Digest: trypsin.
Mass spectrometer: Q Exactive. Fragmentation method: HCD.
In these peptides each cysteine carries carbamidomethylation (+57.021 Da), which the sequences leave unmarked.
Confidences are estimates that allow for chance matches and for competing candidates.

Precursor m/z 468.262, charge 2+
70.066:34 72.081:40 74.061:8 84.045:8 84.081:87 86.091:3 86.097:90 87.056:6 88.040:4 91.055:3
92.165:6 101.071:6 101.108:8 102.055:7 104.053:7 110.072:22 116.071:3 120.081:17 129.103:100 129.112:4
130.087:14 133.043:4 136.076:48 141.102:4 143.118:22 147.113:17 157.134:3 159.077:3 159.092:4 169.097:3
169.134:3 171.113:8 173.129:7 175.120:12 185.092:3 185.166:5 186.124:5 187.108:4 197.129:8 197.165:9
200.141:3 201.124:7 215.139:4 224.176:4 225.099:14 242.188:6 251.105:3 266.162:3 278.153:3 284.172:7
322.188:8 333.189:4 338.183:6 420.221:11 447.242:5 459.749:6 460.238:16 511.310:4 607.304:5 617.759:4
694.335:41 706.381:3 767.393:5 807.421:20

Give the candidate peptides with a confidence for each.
{"KLSFPMGR": "99%"}

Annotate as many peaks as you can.
70.07: P immonium | 84.08: K-NH3 immonium | 86.10: L/I immonium | 101.11: a1 | 104.05: M immonium | 120.08: F immonium | 129.11: R immonium | 175.12: y1 | 224.18: b2-H2O | 242.19: b2 | 459.75: precursor-NH3(2+) | 460.24: y4 | 607.30: y5 | 694.34: y6 | 807.42: y7

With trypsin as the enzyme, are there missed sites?
Cleavage was missed after K1, for a total of 1.

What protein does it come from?
Synaptojanin-1 (Synj1, Q8CHC4), residues 710 to 717 (shared; other genes: 1).